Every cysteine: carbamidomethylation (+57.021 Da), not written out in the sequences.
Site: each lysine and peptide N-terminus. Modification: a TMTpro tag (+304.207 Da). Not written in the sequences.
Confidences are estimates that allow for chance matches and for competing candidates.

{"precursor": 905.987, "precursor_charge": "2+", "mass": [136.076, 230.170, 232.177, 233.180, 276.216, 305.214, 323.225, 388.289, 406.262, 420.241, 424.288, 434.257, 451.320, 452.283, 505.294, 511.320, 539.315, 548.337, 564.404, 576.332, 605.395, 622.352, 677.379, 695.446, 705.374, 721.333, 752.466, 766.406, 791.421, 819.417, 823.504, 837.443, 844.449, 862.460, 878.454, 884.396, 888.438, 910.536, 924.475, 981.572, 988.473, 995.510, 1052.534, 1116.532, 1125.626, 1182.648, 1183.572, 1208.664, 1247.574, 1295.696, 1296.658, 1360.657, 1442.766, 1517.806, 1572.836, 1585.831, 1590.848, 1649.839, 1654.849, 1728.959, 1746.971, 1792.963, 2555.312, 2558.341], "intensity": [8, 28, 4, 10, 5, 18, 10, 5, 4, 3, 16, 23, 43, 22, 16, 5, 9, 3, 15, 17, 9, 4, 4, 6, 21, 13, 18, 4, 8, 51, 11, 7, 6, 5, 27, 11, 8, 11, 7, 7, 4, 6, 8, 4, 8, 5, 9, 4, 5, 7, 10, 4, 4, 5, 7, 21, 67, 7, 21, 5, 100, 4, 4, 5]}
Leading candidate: FSM[+15.9949]GSASAGMIK
Assignment confidence: 99%
PTMs: oxidation on M3
Chemical formula: C66[13C]14H133N15[15N]4O23S2
Calculated mass: 1809.9614 Da
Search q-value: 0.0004
Protein match: Complex I assembly factor ACAD9, mitochondrial (ACAD9, A0A9F2R193)
Measured neutral mass: 1809.959 Da
Residues whose order the peaks leave open: G4-S5
Peak identities:
- 451.320: y1
- 452.283: b1
- 752.466: y4
- 305.214: cleaved tag
- 424.288: a1
- 564.404: y2
- 910.536: y6
- 823.504: y5
- 1296.658: b11-CH4SO
- 539.315: b2
- 1183.572: b10-CH4SO
- 1052.534: b9-CH4SO
- 1125.626: y9
- 1295.696: y11-CH4SO
- 981.572: y7
- 837.443: b6-CH4SO
- 924.475: b7-CH4SO
- 995.510: b8-CH4SO
- 695.446: y3
- 1247.574: b10
- 511.320: a2
- 766.406: b5-CH4SO
- 988.473: b7
- 1116.532: b9
- 1360.657: b11
- 1208.664: y10-CH4SO
- 622.352: b3-CH4SO

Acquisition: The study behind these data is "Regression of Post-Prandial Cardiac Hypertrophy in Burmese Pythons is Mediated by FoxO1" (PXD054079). The sample is from Python bivittatus. Experimental condition: material: heart ventricle tissue; mixed: pooled feeding timepoints (TMT multiplex). Digestion enzyme: trypsin. MS instrument: Q Exactive HF-X. Processing: isotope clusters collapsed and converted to charge 1; other peaks left as measured.